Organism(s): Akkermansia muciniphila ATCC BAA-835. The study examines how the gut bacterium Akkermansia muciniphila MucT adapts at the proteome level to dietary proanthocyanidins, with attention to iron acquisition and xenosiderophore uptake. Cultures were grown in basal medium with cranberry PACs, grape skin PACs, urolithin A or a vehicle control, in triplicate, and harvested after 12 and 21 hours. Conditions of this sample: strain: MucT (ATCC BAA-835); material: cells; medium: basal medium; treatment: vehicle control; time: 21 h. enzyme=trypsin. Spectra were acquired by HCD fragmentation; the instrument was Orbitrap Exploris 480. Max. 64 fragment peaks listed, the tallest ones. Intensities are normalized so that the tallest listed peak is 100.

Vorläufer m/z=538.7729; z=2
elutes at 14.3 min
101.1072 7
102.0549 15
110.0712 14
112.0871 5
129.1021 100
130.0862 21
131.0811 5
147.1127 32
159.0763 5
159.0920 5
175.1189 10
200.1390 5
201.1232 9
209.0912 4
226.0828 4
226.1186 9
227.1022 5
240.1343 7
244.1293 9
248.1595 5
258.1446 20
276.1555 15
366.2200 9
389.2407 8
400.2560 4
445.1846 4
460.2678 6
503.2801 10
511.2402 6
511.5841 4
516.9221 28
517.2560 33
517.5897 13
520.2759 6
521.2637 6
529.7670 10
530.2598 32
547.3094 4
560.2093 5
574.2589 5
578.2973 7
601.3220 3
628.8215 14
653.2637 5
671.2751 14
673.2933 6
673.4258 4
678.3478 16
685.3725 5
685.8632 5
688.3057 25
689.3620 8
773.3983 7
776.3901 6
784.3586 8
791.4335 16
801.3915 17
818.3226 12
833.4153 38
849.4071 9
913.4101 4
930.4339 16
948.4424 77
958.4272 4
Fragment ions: y1 +K 147.1127; y2 +E 276.1555; y3 +I 389.2407; y4 +N 503.2801; y5 +W 689.3620; y6 +S 776.3901; y7 +G 833.4153; y8 +D 948.4424; b2 +KD 244.1293; b5 +GSW 574.2589; b6 +N 688.3057; b7 +I 801.3915; b8 +E 930.4339; y1-H2O 129.1021; y1-NH3 130.0862; y2-H2O 258.1446; b2-H2O 226.1186; b2-NH3 227.1022; b6-NH3 671.2751; b7-NH3 784.3586; b8-NH3 913.4101; a1 101.1072; a7 773.3983; p-H2O 2+ 529.7670; p-NH3 2+ 530.2598; int(GSWN) 445.1846; imm E 102.0549; imm W 159.0920
Shortlist:
  KDGSWNIEK: 0.99
PTMs: none
Molecular formula: C47H73N13O16
Precursor error: +1.3 ppm
Explained intensity: 64%
Cleavages seen: 8 of 8
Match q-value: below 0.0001
Protein: glycine--tRNA ligase (Amuc_1774, B2UMN6)
Protein positions: 125-133
Observed mass: 1075.531 Da
Residues whose order the peaks leave open: none